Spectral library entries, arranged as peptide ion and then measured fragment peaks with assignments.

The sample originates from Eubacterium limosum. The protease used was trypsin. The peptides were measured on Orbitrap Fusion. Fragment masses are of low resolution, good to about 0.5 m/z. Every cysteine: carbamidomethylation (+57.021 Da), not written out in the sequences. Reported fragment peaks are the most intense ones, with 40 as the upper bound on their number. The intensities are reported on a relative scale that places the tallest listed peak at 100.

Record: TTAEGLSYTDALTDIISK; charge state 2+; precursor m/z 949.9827
347.3	9	y3
555.3	21	b6-H2O
573.3	16	b6
642.6	9	?
676.5	40	y6
769.9	9	?
789.6	9	y7
805.6	13	b8-H2O
807.7	9	?
815.9	9	?
827.5	9	?
849.4	17	?
860.6	18	y8
869.3	9	?
914.3	24	?
915.2	9	?
932.6	11	?
940.8	25	?
975.6	22	y9
1038.4	13	?
1076.6	44	y10
1083.1	12	?
1112.8	12	?
1148.1	16	?
1205.7	23	b12-H2O
1223.6	10	b12
1239.7	40	y11
1240.8	24	y11 isotope
1301.2	12	?
1311.5	9	?
1313.4	11	?
1326.8	100	y12
1327.9	32	y12 isotope
1439.8	20	b14 or y13
1496.9	17	y14
1534.9	9	b15-H2O
1552.8	35	b15
1553.8	9	b15 isotope
1649.0	12	?
1666.0	12	b16
Est. probability: 0.99

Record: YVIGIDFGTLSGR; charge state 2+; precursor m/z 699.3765
263.2	13	b2
319.2	12	y3
433.3	21	b4
434.3	12	?
528.5	11	?
546.3	26	b5
559.3	12	?
568.5	73	y11++
586.9	15	?
590.3	27	y6
591.3	12	y6 isotope
654.5	19	?
655.4	13	?
664.2	18	?
665.2	17	?
668.1	27	?
679.0	22	?
690.6	36	prec-H2O++
720.2	13	?
737.4	24	y7
852.5	87	y8
853.4	22	y8 isotope
854.3	12	?
862.5	19	?
868.1	64	?
890.8	29	?
891.7	26	?
916.2	49	?
917.0	33	?
964.3	100	?
965.2	50	?
965.8	15	?
975.6	18	?
981.9	36	?
999.7	17	?
1000.7	18	?
1022.6	46	y10
1023.6	25	y10 isotope
1135.7	28	y11
1136.6	21	y11 isotope
Est. probability: 0.99

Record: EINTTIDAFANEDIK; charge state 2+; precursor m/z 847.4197
386.9	9	?
618.4	9	y5
636.1	10	?
654.6	11	?
655.6	9	?
689.4	10	y6
690.3	11	?
718.7	9	?
726.9	9	?
743.7	14	?
780.5	10	?
803.4	32	?
804.5	13	?
812.2	26	?
813.1	100	?
814.0	27	?
821.1	9	?
829.7	27	?
830.6	13	?
836.5	11	y7
838.4	17	prec-H2O++
891.6	11	?
895.5	10	?
903.3	11	?
907.5	11	y8
951.5	13	?
1005.6	9	b9
1022.6	19	y9
1023.6	14	y9 isotope
1027.2	9	?
1028.6	9	?
1053.7	13	?
1061.5	10	?
1076.8	21	?
1089.7	12	?
1133.0	10	?
1135.6	17	y10
1154.6	17	?
1434.6	21	b13
1547.7	11	b14
Est. probability: 0.99

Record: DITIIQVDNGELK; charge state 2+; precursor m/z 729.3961
312.2	24	b3-H2O
330.2	13	b3
425.3	47	b4-H2O
443.3	37	b4
446.4	11	y4
538.4	15	b5-H2O
556.4	55	b5
557.4	11	b5 isotope
560.3	15	y5
615.5	56	y11++
675.4	71	y6
676.3	21	y6 isotope
680.8	14	?
684.4	19	b6
693.5	11	?
694.5	16	?
708.6	14	?
712.7	10	?
720.7	61	prec-H2O++
721.5	11	?
760.4	10	?
774.4	52	y7
775.4	12	y7 isotope
783.5	52	b7
784.5	12	b7 isotope
834.1	10	?
885.5	10	y8-NH3
891.3	11	?
898.6	10	b8
902.5	91	y8
903.5	34	y8 isotope
907.7	14	?
919.7	12	?
972.2	16	?
1015.6	100	y9
1016.6	42	y9 isotope
1128.7	15	y10
1198.7	19	b11
1229.7	11	y11
1311.7	16	b12
Est. probability: 0.99